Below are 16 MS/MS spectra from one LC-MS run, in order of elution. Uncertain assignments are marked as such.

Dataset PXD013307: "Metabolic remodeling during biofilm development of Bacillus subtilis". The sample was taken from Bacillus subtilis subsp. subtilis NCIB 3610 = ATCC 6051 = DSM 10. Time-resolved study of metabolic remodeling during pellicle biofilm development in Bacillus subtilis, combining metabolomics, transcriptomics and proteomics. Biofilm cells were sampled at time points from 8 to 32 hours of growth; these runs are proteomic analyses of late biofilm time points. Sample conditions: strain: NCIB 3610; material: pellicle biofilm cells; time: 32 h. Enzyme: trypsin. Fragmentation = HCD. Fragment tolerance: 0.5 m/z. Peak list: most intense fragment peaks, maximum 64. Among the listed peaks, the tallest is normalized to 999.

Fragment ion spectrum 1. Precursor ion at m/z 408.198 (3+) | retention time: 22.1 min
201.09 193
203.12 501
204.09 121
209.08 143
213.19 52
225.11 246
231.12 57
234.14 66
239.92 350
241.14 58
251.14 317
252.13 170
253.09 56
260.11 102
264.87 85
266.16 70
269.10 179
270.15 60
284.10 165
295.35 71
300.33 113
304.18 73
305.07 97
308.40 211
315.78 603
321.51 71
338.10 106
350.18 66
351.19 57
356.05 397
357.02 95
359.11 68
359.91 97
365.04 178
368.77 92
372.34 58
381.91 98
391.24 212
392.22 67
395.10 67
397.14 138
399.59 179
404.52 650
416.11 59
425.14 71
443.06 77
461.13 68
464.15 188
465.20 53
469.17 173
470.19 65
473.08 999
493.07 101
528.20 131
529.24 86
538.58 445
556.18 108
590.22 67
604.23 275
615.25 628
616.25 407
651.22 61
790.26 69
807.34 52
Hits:
1. FMHAEEFRR: 98%
Peak labels:
| m/z | ion |
|---|---|
| 239.92 | y3 2+ |
| 304.18 | y4 2+ |
| 203.12 | y4 3+ |
| 368.77 | y5 2+ |
| 807.34 | y6 |
| 404.52 | y6 2+ |
| 473.08 | y7 2+ |
| 315.78 | y7 3+ |
| 538.58 | y8 2+ |
| 416.11 | b3 |
| 469.17 | b4-H2O |
| 251.14 | a2 |
| 470.19 | b4-H2O isotope |

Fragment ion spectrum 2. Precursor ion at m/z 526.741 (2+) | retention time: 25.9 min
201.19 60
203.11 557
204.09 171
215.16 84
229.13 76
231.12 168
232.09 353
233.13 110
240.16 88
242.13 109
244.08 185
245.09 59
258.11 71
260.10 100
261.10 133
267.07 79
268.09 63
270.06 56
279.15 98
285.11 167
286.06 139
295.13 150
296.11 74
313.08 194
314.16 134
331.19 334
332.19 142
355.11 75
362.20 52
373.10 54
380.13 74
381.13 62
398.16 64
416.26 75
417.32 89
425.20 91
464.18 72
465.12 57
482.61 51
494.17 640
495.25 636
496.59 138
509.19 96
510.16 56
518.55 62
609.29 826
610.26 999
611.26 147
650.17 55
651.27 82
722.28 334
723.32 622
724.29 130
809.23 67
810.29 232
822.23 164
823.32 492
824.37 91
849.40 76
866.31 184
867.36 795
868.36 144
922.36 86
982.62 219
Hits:
1. MVGDADSMVK: 90%
Peak labels:
| m/z | ion |
|---|---|
| 464.18 | y4 |
| 650.17 | y6 |
| 822.23 | y8 |
| 231.12 | b2 |
| 229.13 | y2-NH3 |
| 270.06 | b3-H2O |
| 203.11 | a2 |
| 260.10 | a3 |

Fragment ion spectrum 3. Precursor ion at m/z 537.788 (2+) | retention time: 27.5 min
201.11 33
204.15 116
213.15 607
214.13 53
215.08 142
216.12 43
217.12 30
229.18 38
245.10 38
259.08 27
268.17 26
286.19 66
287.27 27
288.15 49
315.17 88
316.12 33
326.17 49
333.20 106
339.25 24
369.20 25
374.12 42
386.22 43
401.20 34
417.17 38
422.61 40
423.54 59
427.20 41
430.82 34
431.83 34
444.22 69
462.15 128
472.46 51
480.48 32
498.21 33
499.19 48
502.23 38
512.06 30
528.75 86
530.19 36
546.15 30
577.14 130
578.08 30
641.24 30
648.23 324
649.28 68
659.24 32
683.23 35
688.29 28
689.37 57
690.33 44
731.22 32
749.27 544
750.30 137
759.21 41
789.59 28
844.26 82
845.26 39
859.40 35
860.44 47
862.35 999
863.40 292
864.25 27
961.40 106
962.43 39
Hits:
1. LVLTADEEGK: 99%
Peak labels:
| m/z | ion |
|---|---|
| 204.15 | y2 |
| 333.20 | y3 |
| 462.15 | y4 |
| 577.14 | y5 |
| 648.23 | y6 |
| 749.27 | y7 |
| 862.35 | y8 |
| 961.40 | y9 |
| 213.15 | b2 |
| 326.17 | b3 |
| 427.20 | b4 |
| 498.21 | b5 |
| 315.17 | y3-H2O |
| 444.22 | y4-H2O |
| 731.22 | y7-H2O |
| 844.26 | y8-H2O |
| 528.75 | parent-H2O 2+ |
| 578.08 | y5 isotope |
| 649.28 | y6 isotope |
| 750.30 | y7 isotope |
| 863.40 | y8 isotope |
| 962.43 | y9 isotope |

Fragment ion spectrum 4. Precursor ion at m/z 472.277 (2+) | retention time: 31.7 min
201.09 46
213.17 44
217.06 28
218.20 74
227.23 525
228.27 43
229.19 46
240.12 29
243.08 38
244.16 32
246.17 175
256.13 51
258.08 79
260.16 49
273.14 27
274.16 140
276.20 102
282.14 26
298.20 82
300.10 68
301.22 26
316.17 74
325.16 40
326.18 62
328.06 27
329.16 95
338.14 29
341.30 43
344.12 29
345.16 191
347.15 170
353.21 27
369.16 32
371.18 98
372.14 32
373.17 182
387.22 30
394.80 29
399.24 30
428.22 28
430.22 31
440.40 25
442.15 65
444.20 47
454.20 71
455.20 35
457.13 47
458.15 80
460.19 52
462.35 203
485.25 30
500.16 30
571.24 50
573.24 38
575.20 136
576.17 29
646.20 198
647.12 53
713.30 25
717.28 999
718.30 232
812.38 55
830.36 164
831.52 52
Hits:
1. LLAAIDAEK: 99%
Peak labels:
| m/z | ion |
|---|---|
| 276.20 | y2 |
| 347.15 | y3 |
| 462.35 | y4 |
| 575.20 | y5 |
| 646.20 | y6 |
| 717.28 | y7 |
| 830.36 | y8 |
| 227.23 | b2 |
| 298.20 | b3 |
| 369.16 | b4 |
| 258.08 | y2-H2O |
| 329.16 | y3-H2O |
| 444.20 | y4-H2O |
| 812.38 | y8-H2O |
| 576.17 | y5 isotope |
| 647.12 | y6 isotope |
| 718.30 | y7 isotope |
| 831.52 | y8 isotope |

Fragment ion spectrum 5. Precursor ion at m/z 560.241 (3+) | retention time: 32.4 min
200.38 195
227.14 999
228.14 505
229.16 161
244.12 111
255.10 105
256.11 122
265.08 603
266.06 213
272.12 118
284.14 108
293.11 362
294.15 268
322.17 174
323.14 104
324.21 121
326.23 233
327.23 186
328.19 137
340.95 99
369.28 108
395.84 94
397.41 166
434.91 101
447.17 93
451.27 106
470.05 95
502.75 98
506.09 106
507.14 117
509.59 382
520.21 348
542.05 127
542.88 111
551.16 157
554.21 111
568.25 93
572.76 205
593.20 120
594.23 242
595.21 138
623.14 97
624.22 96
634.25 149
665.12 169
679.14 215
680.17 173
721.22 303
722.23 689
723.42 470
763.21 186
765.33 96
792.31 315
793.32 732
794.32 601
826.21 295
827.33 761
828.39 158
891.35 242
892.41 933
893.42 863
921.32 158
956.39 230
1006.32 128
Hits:
1. NGGNNDTGWENPEFK: 90%
Peak labels:
| m/z | ion |
|---|---|
| 520.21 | y4 |
| 634.25 | y5 |
| 763.21 | y6 |
| 1006.32 | y8 |

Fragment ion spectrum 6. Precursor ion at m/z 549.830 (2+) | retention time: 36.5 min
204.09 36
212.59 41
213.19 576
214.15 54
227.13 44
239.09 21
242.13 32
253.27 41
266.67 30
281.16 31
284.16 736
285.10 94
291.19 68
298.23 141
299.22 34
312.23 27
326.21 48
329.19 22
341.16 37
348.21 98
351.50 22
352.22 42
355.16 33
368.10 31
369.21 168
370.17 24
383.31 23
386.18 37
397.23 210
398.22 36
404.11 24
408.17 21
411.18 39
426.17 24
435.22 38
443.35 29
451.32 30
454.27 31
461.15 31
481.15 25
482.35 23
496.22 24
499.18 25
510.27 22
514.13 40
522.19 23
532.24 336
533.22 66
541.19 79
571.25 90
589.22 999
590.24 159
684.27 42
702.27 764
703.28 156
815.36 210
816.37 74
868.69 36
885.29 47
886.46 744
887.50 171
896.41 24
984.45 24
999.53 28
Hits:
1. VIAILGPSGSGK: 99%
Peak labels:
| m/z | ion |
|---|---|
| 204.09 | y2 |
| 291.19 | y3 |
| 348.21 | y4 |
| 435.22 | y5 |
| 532.24 | y6 |
| 589.22 | y7 |
| 702.27 | y8 |
| 815.36 | y9 |
| 408.17 | y9 2+ |
| 886.46 | y10 |
| 999.53 | y11 |
| 213.19 | b2 |
| 284.16 | b3 |
| 397.23 | b4 |
| 510.27 | b5 |
| 514.13 | y6-H2O |
| 571.25 | y7-H2O |
| 684.27 | y8-H2O |
| 369.21 | a4 |
| 398.22 | b4 isotope |
| 533.22 | y6 isotope |
| 590.24 | y7 isotope |
| 703.28 | y8 isotope |
| 816.37 | y9 isotope |
| 887.50 | y10 isotope |

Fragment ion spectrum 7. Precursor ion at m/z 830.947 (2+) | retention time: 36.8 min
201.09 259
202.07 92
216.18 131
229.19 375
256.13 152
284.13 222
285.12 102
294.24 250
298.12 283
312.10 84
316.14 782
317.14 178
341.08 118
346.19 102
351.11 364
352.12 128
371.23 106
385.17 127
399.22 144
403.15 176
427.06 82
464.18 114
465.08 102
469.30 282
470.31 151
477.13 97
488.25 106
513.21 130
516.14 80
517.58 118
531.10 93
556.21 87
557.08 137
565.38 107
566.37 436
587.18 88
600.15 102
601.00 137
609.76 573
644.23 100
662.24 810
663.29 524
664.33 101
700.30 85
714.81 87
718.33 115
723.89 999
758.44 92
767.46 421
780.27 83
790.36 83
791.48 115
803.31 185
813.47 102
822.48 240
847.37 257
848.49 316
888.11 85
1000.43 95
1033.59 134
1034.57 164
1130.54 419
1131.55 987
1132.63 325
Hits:
1. KSPMSPWGKPTLGFK: 99%
Peak labels:
| m/z | ion |
|---|---|
| 294.24 | y2 |
| 351.11 | y3 |
| 464.18 | y4 |
| 565.38 | y5 |
| 662.24 | y6 |
| 790.36 | y7 |
| 847.37 | y8 |
| 1033.59 | y9 |
| 1130.54 | y10 |
| 609.76 | y11 2+ |
| 216.18 | b2 |
| 531.10 | b5 |
| 644.23 | y6-H2O |
| 427.06 | b4-NH3 |
| 513.21 | b5-H2O |
| 600.15 | a6 |

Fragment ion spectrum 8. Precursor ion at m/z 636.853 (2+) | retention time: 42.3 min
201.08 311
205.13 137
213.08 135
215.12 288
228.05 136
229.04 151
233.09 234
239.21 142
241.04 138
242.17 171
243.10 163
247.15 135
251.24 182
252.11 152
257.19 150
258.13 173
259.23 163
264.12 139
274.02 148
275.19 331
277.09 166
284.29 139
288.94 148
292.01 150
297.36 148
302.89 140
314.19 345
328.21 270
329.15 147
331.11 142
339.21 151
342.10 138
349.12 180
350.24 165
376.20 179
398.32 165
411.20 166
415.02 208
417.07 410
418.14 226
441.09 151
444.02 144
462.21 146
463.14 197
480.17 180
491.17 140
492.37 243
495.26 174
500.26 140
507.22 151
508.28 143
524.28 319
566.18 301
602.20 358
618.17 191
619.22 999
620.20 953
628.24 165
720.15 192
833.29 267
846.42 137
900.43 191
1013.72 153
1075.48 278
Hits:
1. AELLC(+57.02)GIQLQK: 90%
Peak labels:
| m/z | ion |
|---|---|
| 275.19 | y2 |
| 846.42 | y7 |
| 201.08 | b2 |
| 314.19 | b3 |
| 257.19 | y2-H2O |
| 258.13 | y2-NH3 |

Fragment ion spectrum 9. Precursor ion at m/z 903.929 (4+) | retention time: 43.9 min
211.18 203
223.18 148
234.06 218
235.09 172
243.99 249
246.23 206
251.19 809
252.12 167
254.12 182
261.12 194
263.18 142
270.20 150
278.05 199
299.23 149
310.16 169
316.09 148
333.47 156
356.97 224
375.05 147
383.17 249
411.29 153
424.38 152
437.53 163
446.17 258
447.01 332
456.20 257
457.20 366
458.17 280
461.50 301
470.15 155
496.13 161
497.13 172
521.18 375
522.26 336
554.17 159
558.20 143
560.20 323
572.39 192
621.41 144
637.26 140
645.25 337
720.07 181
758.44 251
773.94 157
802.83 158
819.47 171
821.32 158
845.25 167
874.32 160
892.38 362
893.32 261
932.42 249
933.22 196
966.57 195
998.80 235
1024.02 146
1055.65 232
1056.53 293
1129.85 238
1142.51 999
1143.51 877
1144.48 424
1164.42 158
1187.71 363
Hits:
1. LHPLVC(+57.02)TAYNADFDGDQM(+15.99)AVHVPLSAEAQAEAR: 99%
Peak labels:
| m/z | ion |
|---|---|
| 246.23 | y2 |
| 375.05 | y3 |
| 446.17 | y4 |
| 645.25 | y6 |
| 845.25 | y8 |
| 932.42 | y9 |
| 1142.51 | y11 |
| 251.19 | b2 |
| 560.20 | b5 |
| 821.32 | b7 |
| 411.29 | b7 2+ |
| 892.38 | b8 |
| 447.01 | b8 2+ |
| 1024.02 | b18-H2O 2+ |
| 223.18 | a2 |
| 893.32 | b8 isotope |
| 1143.51 | y11 isotope |

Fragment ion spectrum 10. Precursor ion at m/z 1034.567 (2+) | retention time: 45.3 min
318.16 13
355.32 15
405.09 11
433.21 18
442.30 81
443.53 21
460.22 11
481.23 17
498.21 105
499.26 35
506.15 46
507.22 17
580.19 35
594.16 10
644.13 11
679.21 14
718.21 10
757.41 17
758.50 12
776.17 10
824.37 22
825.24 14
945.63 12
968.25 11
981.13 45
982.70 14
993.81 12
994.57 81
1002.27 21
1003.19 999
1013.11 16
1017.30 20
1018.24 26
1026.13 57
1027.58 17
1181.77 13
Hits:
1. RLIDIVNPTPQTVDALM(+15.99)R: 60%
Peak labels:
| m/z | ion |
|---|---|
| 506.15 | y4 |
| 498.21 | b4 |
| 824.37 | b7 |
| 994.57 | a9 |
| 499.26 | b4 isotope |
| 507.22 | y4 isotope |
| 825.24 | b7 isotope |

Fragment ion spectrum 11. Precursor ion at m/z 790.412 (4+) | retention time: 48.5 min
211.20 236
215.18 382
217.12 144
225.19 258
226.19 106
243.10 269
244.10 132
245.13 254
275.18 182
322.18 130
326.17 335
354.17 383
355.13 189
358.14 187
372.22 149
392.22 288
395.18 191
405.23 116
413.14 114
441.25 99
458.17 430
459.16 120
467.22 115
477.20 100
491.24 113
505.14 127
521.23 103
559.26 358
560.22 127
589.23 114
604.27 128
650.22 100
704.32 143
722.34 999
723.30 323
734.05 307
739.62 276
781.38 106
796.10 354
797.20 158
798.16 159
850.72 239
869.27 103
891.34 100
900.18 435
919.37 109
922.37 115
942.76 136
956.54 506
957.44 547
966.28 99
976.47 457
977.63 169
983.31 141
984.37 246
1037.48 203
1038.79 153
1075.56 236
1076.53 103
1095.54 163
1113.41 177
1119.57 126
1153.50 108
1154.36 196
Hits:
1. GYTPADANKRDDQPIGVIPIDSIYTPVSR: 90%
Peak labels:
| m/z | ion |
|---|---|
| 458.17 | y4 |
| 559.26 | y5 |
| 722.34 | y6 |
| 922.37 | y8 |
| 1037.48 | y9 |
| 322.18 | b3 |
| 850.72 | b16 2+ |
| 900.18 | b17 2+ |
| 956.54 | b18 2+ |
| 245.13 | y2-NH3 |
| 441.25 | y4-NH3 |
| 704.32 | y6-H2O |
| 459.16 | y4 isotope |
| 560.22 | y5 isotope |
| 723.30 | y6 isotope |

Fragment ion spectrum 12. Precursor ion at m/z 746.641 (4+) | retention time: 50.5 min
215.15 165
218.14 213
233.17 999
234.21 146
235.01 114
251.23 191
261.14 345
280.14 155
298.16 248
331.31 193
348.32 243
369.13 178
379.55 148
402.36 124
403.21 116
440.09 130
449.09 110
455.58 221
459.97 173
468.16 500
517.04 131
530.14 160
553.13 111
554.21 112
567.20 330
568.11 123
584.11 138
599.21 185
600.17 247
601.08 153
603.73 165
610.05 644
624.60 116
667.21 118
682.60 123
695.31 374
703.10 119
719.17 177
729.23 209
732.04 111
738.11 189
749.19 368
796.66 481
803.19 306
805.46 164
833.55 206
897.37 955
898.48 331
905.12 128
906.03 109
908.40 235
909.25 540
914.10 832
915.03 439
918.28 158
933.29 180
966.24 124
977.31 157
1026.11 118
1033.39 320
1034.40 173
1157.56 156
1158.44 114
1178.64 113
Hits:
1. FLPSIAGKLDDPRVDVQVDDGFMHIAK: 90%
Peak labels:
| m/z | ion |
|---|---|
| 218.14 | y2 |
| 331.31 | y3 |
| 468.16 | y4 |
| 599.21 | y5 |
| 803.19 | y7 |
| 402.36 | y7 2+ |
| 918.28 | y8 |
| 459.97 | y8 2+ |
| 1033.39 | y9 |
| 738.11 | y13 2+ |
| 914.10 | y16 2+ |
| 610.05 | y16 3+ |
| 261.14 | b2 |
| 1157.56 | b11 |
| 233.17 | a2 |
| 1034.40 | y9 isotope |
| 1158.44 | b11 isotope |

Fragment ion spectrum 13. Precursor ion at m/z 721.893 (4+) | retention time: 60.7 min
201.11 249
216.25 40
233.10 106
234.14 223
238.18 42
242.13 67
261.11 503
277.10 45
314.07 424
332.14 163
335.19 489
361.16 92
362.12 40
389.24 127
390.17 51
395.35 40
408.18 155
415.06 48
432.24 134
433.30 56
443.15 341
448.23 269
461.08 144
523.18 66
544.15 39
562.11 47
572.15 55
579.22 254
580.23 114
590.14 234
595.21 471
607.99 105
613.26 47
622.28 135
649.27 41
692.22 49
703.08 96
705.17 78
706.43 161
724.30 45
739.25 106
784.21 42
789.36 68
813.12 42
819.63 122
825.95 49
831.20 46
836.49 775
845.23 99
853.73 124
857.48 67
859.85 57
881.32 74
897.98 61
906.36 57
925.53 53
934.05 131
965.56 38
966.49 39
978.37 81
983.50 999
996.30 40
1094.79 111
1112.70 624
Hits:
1. EPVTQDNPLLQLDNVTLLPHIGSATAK: 90%
Peak labels:
| m/z | ion |
|---|---|
| 739.25 | y21 3+ |
| 789.36 | b14 2+ |
| 201.11 | y2-NH3 |
| 966.49 | a9 |

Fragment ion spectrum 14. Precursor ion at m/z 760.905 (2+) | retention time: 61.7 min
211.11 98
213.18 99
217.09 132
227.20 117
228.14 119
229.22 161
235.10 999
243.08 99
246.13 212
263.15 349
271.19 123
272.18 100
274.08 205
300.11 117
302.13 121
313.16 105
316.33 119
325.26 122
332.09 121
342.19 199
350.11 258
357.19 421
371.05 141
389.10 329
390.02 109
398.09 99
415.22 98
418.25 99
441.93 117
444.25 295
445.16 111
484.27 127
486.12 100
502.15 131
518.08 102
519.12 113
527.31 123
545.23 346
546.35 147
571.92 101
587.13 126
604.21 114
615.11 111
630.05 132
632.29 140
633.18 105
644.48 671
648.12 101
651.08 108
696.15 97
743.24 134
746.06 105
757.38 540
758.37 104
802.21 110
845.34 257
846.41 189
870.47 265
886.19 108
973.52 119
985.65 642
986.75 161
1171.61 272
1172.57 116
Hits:
1. DFSWDIIVTSPLK: 99%
Peak labels:
| m/z | ion |
|---|---|
| 357.19 | y3 |
| 444.25 | y4 |
| 545.23 | y5 |
| 644.48 | y6 |
| 757.38 | y7 |
| 870.47 | y8 |
| 985.65 | y9 |
| 1171.61 | y10 |
| 630.05 | y11 2+ |
| 263.15 | b2 |
| 350.11 | b3 |
| 651.08 | b5 |
| 243.08 | y2-NH3 |
| 527.31 | y5-H2O |
| 332.09 | b3-H2O |
| 518.08 | b4-H2O |
| 235.10 | a2 |
| 445.16 | y4 isotope |
| 546.35 | y5 isotope |
| 758.37 | y7 isotope |
| 986.75 | y9 isotope |
| 1172.57 | y10 isotope |

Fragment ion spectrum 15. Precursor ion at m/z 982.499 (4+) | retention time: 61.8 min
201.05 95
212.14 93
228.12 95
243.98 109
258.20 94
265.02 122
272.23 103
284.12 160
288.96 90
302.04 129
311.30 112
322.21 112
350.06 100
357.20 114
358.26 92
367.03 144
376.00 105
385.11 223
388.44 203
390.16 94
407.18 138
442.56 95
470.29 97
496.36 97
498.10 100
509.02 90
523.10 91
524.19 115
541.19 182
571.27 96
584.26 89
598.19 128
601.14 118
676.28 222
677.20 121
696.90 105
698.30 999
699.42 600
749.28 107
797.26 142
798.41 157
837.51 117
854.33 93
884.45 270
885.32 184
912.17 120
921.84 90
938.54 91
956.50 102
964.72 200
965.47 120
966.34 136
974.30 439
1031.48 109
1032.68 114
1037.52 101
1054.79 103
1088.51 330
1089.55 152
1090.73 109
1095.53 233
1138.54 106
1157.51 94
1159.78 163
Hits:
1. YTGLEGDVLGIDRFGASAPGETIINEYGFSVPNVVNR: 90%
Peak labels:
| m/z | ion |
|---|---|
| 288.96 | y2 |
| 601.14 | y5 |
| 698.30 | y6 |
| 884.45 | y8 |
| 1031.48 | y9 |
| 1088.51 | y10 |
| 265.02 | b2 |
| 322.21 | b3 |
| 912.17 | b18 2+ |
| 584.26 | y5-NH3 |
| 407.18 | a4 |
| 797.26 | y7 or b15 2+ |
| 885.32 | y8 isotope |
| 1089.55 | y10 isotope |

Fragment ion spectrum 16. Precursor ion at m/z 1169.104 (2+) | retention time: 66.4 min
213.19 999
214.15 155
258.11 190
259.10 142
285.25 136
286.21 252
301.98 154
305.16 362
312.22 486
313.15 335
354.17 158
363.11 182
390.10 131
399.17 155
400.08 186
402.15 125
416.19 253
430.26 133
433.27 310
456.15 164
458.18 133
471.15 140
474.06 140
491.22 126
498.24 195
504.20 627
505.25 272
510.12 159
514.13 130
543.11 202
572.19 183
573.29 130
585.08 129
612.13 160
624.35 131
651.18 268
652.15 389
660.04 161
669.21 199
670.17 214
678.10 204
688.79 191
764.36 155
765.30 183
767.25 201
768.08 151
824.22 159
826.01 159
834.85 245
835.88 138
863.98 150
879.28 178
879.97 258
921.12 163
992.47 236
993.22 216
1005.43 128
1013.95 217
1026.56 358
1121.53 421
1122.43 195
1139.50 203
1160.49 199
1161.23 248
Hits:
1. LVVWNGPM(+15.99)GVFEIDLFAQGTK: 99%
Peak labels:
| m/z | ion |
|---|---|
| 305.16 | y3 |
| 433.27 | y4 |
| 504.20 | y5 |
| 764.36 | y7 |
| 879.28 | y8 |
| 992.47 | y9 |
| 1121.53 | y10 |
| 834.85 | y15 2+ |
| 213.19 | b2 |
| 312.22 | b3 |
| 498.24 | b4 |
| 669.21 | b6 |
| 416.19 | y4-NH3 |
| 651.18 | y6 or b6-H2O |
| 505.25 | y5 isotope |
| 1122.43 | y10 isotope |